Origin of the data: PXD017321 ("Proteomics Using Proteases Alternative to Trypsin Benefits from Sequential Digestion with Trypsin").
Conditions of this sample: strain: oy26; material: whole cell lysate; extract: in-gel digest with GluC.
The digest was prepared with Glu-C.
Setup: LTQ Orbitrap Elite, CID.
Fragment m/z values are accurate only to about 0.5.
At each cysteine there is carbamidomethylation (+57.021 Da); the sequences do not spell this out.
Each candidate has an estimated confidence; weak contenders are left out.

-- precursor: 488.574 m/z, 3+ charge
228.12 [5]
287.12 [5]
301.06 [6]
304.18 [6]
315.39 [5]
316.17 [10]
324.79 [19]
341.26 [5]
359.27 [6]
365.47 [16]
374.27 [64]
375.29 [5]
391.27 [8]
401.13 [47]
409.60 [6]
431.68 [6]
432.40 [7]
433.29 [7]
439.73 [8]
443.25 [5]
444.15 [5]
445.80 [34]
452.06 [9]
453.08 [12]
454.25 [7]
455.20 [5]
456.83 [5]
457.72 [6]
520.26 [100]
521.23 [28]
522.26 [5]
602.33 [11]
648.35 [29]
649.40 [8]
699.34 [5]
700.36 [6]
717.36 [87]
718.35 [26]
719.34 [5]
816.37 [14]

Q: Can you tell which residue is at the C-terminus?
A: Glutamate, symbol E.

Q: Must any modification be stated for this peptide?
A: Negative.

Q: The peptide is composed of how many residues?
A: Residues: 12.

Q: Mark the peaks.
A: {"y2-NH3": 287.12, "y2": 304.18, "y5^2+": 324.79, "b6^2+": 359.27, "y6^2+": 374.27, "y7^2+": 431.68, "y4": 520.26, "y4 isotope": 521.23, "b5": 602.33, "y5": 648.35, "y5 isotope": 649.40, "b6-H2O": 699.34, "b6-NH3": 700.36, "b6": 717.36, "b6 isotope": 718.35, "b7": 816.37}

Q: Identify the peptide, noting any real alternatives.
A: RTSQEDVKSERE
ID confidence: very strong, 99%